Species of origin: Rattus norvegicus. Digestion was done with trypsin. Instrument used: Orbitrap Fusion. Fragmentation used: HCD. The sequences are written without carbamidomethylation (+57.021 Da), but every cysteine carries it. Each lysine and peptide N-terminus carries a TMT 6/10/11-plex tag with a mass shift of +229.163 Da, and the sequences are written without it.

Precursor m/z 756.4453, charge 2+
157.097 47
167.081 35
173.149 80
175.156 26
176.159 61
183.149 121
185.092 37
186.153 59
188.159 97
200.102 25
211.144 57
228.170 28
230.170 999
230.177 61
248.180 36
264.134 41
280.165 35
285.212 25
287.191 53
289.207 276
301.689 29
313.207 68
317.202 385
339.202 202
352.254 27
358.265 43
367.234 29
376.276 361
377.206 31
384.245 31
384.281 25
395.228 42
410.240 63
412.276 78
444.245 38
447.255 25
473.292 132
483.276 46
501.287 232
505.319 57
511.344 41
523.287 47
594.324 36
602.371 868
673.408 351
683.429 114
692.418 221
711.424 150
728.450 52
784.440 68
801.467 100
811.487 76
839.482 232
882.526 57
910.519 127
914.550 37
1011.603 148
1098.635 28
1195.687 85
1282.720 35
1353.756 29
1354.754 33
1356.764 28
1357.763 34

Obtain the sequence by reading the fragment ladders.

At charge 2+, a precursor m/z of 756.4453 gives a neutral mass of 1510.876 Da.

Series: y; read from: C-terminus; start: water plus a proton (19.018):
y1 376.276: +357.258 = K(+229.16)
y2 505.319: +129.043 = E
y3 602.371: +97.052 = P
y4 673.408: +71.037 = A
y5 801.467: +128.059 = Q
y6 914.550: +113.083 = L/I
y7 1011.603: +97.053 = P
y8 1098.635: +87.032 = S
y9 1195.687: +97.052 = P
End of the y ladder to MH+: 316.20 = S with the terminal +229.16

b series read N-terminus first; origin at a proton (1.007):
b1 317.202: +316.195 = S with the terminal +229.16
b3 501.287: +184.085 = a gap, perhaps P + S
b5 711.424: +210.137 = a gap, perhaps L/I + P
b6 839.482: +128.058 = Q
b7 910.519: +71.037 = A
From the final b ion to the whole peptide (MH+ minus water): 583.35 = an unresolved gap

The sequence assigned to this spectrum is SPSPLQAPEK, and its computed mass is 1510.876 Da. Telling L from I takes more than these masses.

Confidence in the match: 99%
Interpreted peaks: int(PS-28) at 157.097 | int(PS-18) at 167.081 | int(PL-28) at 183.149 | int(PS) at 185.092 | int(QA) at 200.102 | int(PL) at 211.144 | intact tag at 230.170 | a1 at 289.207 | b1 at 317.202 | int(PLQ) at 339.202 | y1-18 at 358.265 | y1 at 376.276 | int(PSPL) at 395.228 | int(PLQA) at 410.240 | a3 at 473.292 | b3-18 at 483.276 | b3 at 501.287 | y2 at 505.319 | int(PSPLQ) at 523.287 | int(PSPLQA) at 594.324 | y3 at 602.371 | y4 at 673.408 | a5 at 683.429 | b5 at 711.424 | y5-17 at 784.440 | y5 at 801.467 | a6 at 811.487 | b6 at 839.482 | a7 at 882.526 | b7 at 910.519 | y6 at 914.550 | y7 at 1011.603 | y8 at 1098.635 | y9 at 1195.687